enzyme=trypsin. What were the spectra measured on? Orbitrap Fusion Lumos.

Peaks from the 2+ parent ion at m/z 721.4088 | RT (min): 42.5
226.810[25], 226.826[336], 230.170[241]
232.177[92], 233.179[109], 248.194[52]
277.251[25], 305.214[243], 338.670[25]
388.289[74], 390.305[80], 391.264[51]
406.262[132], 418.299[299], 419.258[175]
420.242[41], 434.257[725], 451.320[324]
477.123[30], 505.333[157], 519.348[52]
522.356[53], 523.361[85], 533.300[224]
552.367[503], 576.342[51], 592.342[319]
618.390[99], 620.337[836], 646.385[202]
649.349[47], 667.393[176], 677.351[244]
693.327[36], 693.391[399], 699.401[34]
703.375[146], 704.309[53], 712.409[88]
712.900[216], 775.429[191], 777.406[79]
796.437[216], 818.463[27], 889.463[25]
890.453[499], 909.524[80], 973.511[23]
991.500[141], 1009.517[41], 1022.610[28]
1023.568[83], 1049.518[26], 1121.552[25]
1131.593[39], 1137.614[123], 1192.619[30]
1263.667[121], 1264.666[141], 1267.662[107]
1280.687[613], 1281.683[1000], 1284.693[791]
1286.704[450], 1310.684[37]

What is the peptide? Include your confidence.
(+304.21)-NNLQ(+0.98)DTK(+304.21), probability 99%

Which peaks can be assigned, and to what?
305.214 = cleaved tag, 391.264 = a1, 419.258 = b1, 451.320 = y1, 533.300 = b2, 552.367 = y2, 618.390 = a3, 646.385 = b3, 667.393 = y3, 712.409 = p-H2O²⁺, 712.900 = p-NH3²⁺, 775.429 = b4, 796.437 = y4, 890.453 = b5, 909.524 = y5, 991.500 = b6, 1023.568 = y6